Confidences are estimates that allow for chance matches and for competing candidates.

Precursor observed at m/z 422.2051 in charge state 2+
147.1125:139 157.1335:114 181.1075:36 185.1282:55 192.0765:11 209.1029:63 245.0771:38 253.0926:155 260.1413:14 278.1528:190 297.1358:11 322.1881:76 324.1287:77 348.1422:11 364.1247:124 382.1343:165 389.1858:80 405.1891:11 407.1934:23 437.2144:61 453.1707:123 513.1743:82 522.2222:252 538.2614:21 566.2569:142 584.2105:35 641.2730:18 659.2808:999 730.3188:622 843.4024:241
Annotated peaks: 147.11 y1 +K, 278.15 y2 +M, 407.19 y3 +E, 522.22 y4 +D, 659.28 y5 +H, 730.32 y6 +A, 185.13 b2 +LA, 322.19 b3 +H, 437.21 b4 +D, 566.26 b5 +E, 260.14 y2-18, 389.19 y3-18, 641.27 y5-18, 157.13 a2, 538.26 a5, 843.40 precursor, 181.11 int. AH-28, 209.10 int. AH, 245.08 int. DE, 253.09 int. HD, 324.13 int. AHD, 364.12 int. HDE-18, 382.13 int. HDE, 453.17 int. AHDE, 513.17 int. HDEM
Interpretation: LAHDEMK
Certainty: secure
Next best: nothing close
Precursor mass error: +0.0 ppm; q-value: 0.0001; Protein: Thyroid hormone receptor-associated protein 3 (THRAP3, Q9Y2W1); Protein positions: 691-697; Measured neutral mass: 842.396 Da; Residues the ladder does not order: none

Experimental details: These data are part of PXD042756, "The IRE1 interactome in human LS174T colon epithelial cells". The material is from Homo sapiens. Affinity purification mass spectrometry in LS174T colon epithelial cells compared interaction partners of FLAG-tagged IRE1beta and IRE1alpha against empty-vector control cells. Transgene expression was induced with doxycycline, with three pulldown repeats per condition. The sample: strain: LS174T; material: colon epithelial cell line. Digest: trypsin. Note that the instrument was Q Exactive. Fragment peaks have been charge-reduced to 1+ wherever their charge could be determined.